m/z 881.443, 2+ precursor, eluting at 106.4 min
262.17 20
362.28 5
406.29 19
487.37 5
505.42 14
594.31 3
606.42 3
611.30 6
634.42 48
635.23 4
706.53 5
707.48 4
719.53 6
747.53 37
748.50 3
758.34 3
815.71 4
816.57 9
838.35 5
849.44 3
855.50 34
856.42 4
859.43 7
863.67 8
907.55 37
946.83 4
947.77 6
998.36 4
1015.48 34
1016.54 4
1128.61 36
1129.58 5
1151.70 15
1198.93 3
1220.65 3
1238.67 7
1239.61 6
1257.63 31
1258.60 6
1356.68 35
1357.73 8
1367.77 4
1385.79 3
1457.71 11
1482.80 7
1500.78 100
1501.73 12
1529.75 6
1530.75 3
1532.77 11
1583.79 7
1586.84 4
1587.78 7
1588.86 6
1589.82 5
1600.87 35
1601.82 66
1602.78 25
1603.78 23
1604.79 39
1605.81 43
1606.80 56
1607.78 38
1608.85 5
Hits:
* [+304.2071]-TVEIC[+57.0215]PFSFDSR 0.99
Modified residues: a TMTpro tag on the N-terminus and carbamidomethylation on C5
Calculated mass: 1760.8728 Da
Matched intensity: 56%
Organism: Homo sapiens
Neutral mass: 1760.871 Da
Residues whose order the peaks leave open: none
Annotation: 262.17 (y2+), 406.29 (b1+), 487.37 (b2-H2O+), 505.42 (b2+), 594.31 (y5-NH3+), 606.42 (a3+), 611.30 (y5+), 634.42 (b3+), 635.23 (b3+ M+1), 719.53 (a4+), 747.53 (b4+), 748.50 (b4+ M+1), 758.34 (y6+), 838.35 (y7-NH3+), 855.50 (y7+), 856.42 (y7+ M+1), 907.55 (b5+), 1015.48 (y8+), 1016.54 (y8+ M+1), 1128.61 (y9+), 1129.58 (y9+ M+1), 1151.70 (b7+), 1220.65 (b8-H2O+), 1238.67 (b8+), 1257.63 (y10+), 1258.60 (y10+ M+1), 1356.68 (y11+), 1367.77 (b9-H2O+), 1385.79 (b9+), 1482.80 (b10-H2O+), 1500.78 (b10+), 1501.73 (b10+ M+1), 1587.78 (b11+), 1588.86 (b11+ M+1)

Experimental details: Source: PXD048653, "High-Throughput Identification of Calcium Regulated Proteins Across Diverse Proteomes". The analysed material came from Homo sapiens. Experimental condition: strain: HEK293T; material: cell lysate, soluble fraction after heating; treatment: thermal gradient 42-62 °C (PISA); fraction: 3. Enzymatic digestion was performed using trypsin. Measured on Orbitrap Eclipse (CID). Fragment m/z values are accurate only to about 0.5.